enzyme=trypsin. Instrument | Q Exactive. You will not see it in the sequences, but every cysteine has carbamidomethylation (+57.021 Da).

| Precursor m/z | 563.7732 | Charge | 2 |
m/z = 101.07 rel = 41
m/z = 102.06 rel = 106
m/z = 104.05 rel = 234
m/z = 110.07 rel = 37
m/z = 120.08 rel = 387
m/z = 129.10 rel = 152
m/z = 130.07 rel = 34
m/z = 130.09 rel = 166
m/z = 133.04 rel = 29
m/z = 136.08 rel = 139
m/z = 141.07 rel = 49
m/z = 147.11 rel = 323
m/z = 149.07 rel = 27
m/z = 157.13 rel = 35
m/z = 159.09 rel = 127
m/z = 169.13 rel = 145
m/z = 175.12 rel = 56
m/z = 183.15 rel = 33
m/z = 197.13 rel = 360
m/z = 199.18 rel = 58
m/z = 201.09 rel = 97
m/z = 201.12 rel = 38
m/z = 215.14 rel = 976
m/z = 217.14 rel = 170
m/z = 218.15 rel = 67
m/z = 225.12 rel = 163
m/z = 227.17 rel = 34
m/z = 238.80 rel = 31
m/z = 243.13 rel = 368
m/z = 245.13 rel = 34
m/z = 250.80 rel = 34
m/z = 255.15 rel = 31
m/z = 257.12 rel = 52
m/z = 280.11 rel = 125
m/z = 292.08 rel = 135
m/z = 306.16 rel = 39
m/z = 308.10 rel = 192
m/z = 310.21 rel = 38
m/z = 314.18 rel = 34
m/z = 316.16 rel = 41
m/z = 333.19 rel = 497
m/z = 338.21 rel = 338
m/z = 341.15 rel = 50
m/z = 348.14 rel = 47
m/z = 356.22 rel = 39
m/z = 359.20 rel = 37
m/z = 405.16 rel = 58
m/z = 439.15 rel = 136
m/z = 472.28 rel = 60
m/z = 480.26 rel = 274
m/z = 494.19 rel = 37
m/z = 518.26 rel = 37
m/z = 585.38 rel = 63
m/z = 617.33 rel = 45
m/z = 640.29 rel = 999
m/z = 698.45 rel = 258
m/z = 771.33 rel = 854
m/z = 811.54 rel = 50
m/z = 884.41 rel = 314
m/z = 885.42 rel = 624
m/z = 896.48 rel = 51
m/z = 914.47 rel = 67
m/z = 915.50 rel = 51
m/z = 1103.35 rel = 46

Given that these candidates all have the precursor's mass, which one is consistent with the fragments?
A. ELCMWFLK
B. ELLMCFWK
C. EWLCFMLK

Select B (ELLMCFWK). Matches among the b and y ions: 3 for A, 8 for B and 1 for C.

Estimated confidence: 99%
Peak identities: a1 102.06 | immonium M 104.05 | immonium F 120.08 | y1-18 129.10 | y1-17 130.09 | immonium C(cam) 133.04 | y1 147.11 | immonium W 159.09 | LL-28 internal 199.18 | a2 215.14 | LM-28 internal 217.14 | b2-18 225.12 | LL internal 227.17 | b2 243.13 | LM internal 245.13 | CF-28 internal 280.11 | MC internal 292.08 | CF internal 308.10 | y2-17 316.16 | y2 333.19 | b3-18 338.21 | b3 356.22 | LMC internal 405.16 | MCF internal 439.15 | y3 480.26 | CFW internal 494.19 | y4 640.29 | y5 771.33 | y6 884.41